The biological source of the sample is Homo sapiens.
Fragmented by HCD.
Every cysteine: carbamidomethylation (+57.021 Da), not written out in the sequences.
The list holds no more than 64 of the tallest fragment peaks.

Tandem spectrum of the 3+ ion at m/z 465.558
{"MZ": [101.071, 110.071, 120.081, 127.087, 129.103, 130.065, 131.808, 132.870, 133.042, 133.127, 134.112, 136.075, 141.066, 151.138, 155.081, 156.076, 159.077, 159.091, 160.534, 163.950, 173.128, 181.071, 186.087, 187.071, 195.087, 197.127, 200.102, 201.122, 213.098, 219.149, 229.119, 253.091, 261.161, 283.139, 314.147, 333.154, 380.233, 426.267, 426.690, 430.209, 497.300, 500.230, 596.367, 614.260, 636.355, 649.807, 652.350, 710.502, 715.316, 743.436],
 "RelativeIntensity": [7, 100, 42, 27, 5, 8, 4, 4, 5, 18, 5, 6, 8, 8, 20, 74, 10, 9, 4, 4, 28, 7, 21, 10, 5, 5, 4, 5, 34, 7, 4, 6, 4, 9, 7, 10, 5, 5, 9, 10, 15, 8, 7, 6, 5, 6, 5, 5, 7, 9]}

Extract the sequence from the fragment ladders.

The precursor sits at m/z 465.558 with charge 3+, so the neutral mass is 1393.652 Da.

y ions, from the C-terminus, starting at water plus a proton (19.018):
y1 156.076: +137.058 = H
y2 213.098: +57.022 = G
y3 314.147: +101.049 = T
y4 500.230: +186.083 = W
y5 614.260: +114.030 = N
y6 715.316: +101.056 = T
From the last y ion to the intact peptide (MH+): 679.34 = a gap, not read here

b ladder, starting at 1.007 for a proton, read from the N-terminus:
b2 155.081: +154.074 = a gap (could be G + P, in either order)
b3 283.139: +128.058 = Q
b4 430.209: +147.070 = F

Between the cleavages of b 430.209 and y 715.316, by the precursor mass: 250.14 = a gap (could be H + L/I, in either order)

Sequence with mass gaps: (154.074 Da)QF(250.14 Da)TNWTGH.

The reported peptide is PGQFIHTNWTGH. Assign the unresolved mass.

154.074 Da is PG, whose residues add up to 154.074.
250.14 Da is IH, whose residues add up to 250.143.
Calculated mass 1393.653 Da; observed 1393.652 Da.

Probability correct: 0.99
What each peak is:
156.076 → y1+
213.098 → y2+
314.147 → y3+
500.230 → y4+
614.260 → y5+
715.316 → y6+
426.690 → y7++
155.081 → b2+
283.139 → b3+
430.209 → b4+
195.087 → y2-H2O+
127.087 → a2+
141.066 → TG-H2O internal
159.077 → TG internal
186.087 → GQ internal
261.161 → FI internal
333.154 → GQF internal
101.071 → immonium Q
110.071 → immonium H
120.081 → immonium F
159.091 → immonium W